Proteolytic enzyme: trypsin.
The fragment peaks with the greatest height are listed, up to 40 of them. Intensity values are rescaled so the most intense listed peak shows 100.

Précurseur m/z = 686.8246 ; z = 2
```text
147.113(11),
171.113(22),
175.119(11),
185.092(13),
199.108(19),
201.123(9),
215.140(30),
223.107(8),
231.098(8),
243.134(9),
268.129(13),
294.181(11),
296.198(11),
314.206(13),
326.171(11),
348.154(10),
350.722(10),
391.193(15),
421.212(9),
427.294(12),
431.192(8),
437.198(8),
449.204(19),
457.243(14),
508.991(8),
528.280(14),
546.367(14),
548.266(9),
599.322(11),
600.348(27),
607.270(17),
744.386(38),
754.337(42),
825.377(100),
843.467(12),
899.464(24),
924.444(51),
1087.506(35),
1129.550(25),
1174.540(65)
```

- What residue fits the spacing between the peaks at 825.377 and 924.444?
  The residue mass of valine (V) is 99.068, which matches the gap of 99.067.

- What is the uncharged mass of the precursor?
  The m/z less the proton mass (1.00728), all multiplied by 2, is 1371.635 Da.

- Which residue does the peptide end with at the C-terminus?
  Arginine [R].

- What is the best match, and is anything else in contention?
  {"TPSYVAFTDSER": 0.99}

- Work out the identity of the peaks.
  y7 (825.377), y10 (1174.540), y8 (924.444), y6 (754.337), y9 (1087.506), a2 (171.113), b2 (199.108), b4 (449.204), y5 (607.270), y3 (391.193), b3-H2O (268.129), int. PS (185.092), y1 (175.119), int. PSY (348.154), a4 (421.212), b5 (548.266), b4-H2O (431.192)

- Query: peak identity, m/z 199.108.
  The peak at m/z 199.108 comes from b2, that is, the first 2 residues (TP), charge 1+.

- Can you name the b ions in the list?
  b2, b4 and b5.

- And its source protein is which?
  Heat shock 70 kDa protein 3 (HSP70-3, O65719), residues 41 to 52 (other genes whose proteins hold it: 9).